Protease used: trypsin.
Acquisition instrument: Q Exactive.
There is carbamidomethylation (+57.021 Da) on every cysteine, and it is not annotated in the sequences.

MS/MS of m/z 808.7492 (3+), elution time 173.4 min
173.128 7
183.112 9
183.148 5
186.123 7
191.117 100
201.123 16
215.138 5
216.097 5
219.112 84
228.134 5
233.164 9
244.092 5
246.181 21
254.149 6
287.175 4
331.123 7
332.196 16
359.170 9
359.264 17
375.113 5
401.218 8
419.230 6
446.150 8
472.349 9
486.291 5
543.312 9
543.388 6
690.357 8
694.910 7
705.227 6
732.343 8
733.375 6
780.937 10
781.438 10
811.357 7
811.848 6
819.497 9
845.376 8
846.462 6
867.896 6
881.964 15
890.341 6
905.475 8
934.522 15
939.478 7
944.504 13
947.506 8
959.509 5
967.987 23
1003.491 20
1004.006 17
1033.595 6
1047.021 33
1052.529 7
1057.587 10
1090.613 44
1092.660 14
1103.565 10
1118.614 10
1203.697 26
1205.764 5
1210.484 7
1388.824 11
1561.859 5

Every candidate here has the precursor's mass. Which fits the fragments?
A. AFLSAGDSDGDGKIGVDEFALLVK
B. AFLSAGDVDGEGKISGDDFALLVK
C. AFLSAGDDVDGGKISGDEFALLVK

AFLSAGDSDGDGKIGVDEFALLVK (A).

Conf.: near certain
Identified fragments: internal-LS-CO (173.13) | internal-LS-H2O (183.11) | internal-GK (186.12) | a2 (191.12) | internal-LS (201.12) | internal-SAG (216.10) | b2 (219.11) | internal-AGD (244.09) | y2 (246.18) | internal-SAGD (331.12) | b3 (332.20) | y3 (359.26) | internal-GDSD (375.11) | b4-H2O (401.22) | b4 (419.23) | y4 (472.35) | y5 (543.39) | y13^2 (694.91) | y15^2 (780.94) | y15^2 isotope (781.44) | y7 (819.50) | b18^2 (867.90) | y17^2 (881.96) | y8 (934.52) | y18^2 (939.48) | y19^2 (967.99) | y9 (1033.60) | y21^2 (1047.02) | y10 (1090.61) | y22^2 (1103.57) | y11 (1203.70) | y13 (1388.82)
Probable co-eluting peptide: DDIEDEHLQDYFSQFGPIEK (3+, m/z 809.03): y4 (486.29) | y5 (543.31) | y8 (905.48) | b10 (1210.48)